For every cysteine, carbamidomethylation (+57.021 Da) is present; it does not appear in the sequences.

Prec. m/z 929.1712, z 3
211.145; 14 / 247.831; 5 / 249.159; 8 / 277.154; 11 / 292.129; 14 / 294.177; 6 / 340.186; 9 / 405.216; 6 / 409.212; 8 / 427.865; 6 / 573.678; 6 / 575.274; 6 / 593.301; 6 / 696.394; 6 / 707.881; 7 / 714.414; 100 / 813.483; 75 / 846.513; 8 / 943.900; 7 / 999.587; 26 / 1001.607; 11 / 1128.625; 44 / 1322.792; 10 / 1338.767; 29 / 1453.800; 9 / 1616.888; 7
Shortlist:
#1 IYQSTPQTLTTVNPIESVVPALATNK [fairly high]
Elemental formula: C124H205N31O41; Monoisotopic mass: 2784.4909 Da; Matched intensity: 80%; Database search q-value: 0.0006; Source protein: Hypothetical lipoprotein (Fjoh_1435, A5FK08); Residues: 117-142; Neutral mass: 2784.492 Da
Assignments: PI internal at 211.145, a2 at 249.159, b2 at 277.154, YQ internal at 292.129, PIE internal at 340.186, b3 at 405.216, b5-H2O at 575.274, b5 at 593.301, y7-H2O at 696.394, y7 at 714.414, y8 at 813.483, y10 at 999.587, y11 at 1128.625, y13 at 1338.767

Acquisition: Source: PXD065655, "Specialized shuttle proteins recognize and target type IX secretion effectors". The sample is from Flavobacterium johnsoniae. Sample details: strain: CJ1827 (streptomycin-resistant derivative of ATCC 17061); material: cell lysate; medium: Casitone Yeast Extract (CYE); extract: anti-GFP co-immunoprecipitation after DSSO cross-linking. The protein sample was treated with trypsin for digestion. The instrument used was Q Exactive Plus. Fragment m/z values are singly charged equivalents where a charge could be assigned, and as recorded otherwise.